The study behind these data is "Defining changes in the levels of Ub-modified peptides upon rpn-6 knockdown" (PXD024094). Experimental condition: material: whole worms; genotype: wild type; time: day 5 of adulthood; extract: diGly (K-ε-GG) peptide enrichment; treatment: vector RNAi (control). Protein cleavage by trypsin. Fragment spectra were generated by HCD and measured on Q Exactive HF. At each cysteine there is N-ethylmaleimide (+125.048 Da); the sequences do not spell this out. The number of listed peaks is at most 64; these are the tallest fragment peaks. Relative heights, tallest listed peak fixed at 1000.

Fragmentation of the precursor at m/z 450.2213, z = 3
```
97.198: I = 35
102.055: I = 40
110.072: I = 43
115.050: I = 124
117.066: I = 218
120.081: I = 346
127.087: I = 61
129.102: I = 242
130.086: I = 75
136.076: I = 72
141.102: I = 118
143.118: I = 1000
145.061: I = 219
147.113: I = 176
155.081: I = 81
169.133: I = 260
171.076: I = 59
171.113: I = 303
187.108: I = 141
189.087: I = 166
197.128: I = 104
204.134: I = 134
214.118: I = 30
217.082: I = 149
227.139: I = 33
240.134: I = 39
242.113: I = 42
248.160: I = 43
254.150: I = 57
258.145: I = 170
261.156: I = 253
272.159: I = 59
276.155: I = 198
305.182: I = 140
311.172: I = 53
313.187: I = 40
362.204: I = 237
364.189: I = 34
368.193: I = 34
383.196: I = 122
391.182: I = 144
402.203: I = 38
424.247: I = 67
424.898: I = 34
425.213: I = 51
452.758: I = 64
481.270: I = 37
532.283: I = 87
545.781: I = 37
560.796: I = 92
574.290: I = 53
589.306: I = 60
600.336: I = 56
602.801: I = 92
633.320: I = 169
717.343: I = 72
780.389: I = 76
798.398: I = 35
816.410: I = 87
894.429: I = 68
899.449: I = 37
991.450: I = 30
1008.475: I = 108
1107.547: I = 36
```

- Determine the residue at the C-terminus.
  It is lysine (K).

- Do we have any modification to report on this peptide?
  Yes, specifically a diglycine remnant of ubiquitin on K8.

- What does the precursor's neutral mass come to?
  From (m/z − 1.00728) × 3 we get 1347.642 Da.

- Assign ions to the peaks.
  imm. F = 120.081, y1-H2O = 129.102, b2 = 145.061, a2 = 117.066, y2 = 276.155, y1 = 147.113, y2-H2O = 258.145, y4 = 633.320, y3 = 391.182, y7 = 1008.475, y9²⁺ = 602.801, y5 = 780.389, y1-NH3 = 130.086, y6 = 894.429, internal-GPV = 254.150, internal-PVN = 311.172, internal-PVNN = 425.213, b3 = 242.113, imm. E = 102.055, y9³⁺ = 402.203, y8 = 1107.547, internal-GPVN = 368.193, a3 = 214.118, y7-NH3 = 991.450

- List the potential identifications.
  1. SGPVNNFK[GG]DEK, firm, 99%